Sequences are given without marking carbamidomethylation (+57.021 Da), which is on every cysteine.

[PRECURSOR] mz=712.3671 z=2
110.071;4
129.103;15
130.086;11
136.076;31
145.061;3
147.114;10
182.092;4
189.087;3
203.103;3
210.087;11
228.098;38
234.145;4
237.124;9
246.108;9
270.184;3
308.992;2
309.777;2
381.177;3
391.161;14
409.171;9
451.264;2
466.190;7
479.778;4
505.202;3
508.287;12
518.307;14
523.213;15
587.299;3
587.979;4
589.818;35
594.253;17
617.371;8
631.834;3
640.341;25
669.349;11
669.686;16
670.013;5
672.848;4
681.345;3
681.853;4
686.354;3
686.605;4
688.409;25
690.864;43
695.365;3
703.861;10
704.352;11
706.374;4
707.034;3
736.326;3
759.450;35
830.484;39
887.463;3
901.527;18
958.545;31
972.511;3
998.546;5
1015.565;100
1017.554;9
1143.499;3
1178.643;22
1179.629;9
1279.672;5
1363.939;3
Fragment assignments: y1+ +K at 147.11, y2+ +S at 234.15, y4+ +RQ at 518.31, y5+ +V at 617.37, y6+ +A at 688.41, y7+ +A at 759.45, y8+ +A at 830.48, y9+ +A at 901.53, y9++ at 451.26, y10+ +G at 958.55, y10++ at 479.78, y11+ +G at 1015.57, y11++ at 508.29, y12+ +Y at 1178.64, y12++ at 589.82, y13+ +T at 1279.67, y13++ at 640.34, b1+ +(+43.01)-T at 145.06, b2+ +T at 246.11, b3+ +Y at 409.17, b4+ +G at 466.19, b5+ +G at 523.21, b6+ +A at 594.25, b8+ +AA at 736.33, y1-H2O+ at 129.10, y1-NH3+ at 130.09, y11-NH3+ at 998.55, y13-NH3++ at 631.83, b2-H2O+ at 228.10, b3-H2O+ at 391.16, b5-H2O+ at 505.20, a3+ at 381.18, prec-NH3++ at 703.86, Y immonium at 136.08
Peptide: (+43.01)-TTYGGAAAAVRQSK, confident, 99%
Modified residues: carbamylation on the N-terminus; Elemental formula: C59H98N20O21; Calculated monoisotopic mass: 1422.7215 Da; Precursor error: -1.3 ppm; Explained intensity: 75%; Cleavages seen: 12 of 13; Protein match: Nuclear pore complex protein Nup153 (NUP153, P49790); Protein positions: 264-277; Protein's organism: Homo sapiens; Precursor neutral mass: 1422.720 Da; Stretches of unproven order: R11-Q12

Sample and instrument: The sample analysed here came from Homo sapiens. Sample conditions: strain: U2OS; treatment: hydroxyurea; time: 24 h; extract: His10-SUMO-2 conjugate purification (denaturing). The peptides result from digestion with trypsin. Peptide fragmentation: HCD.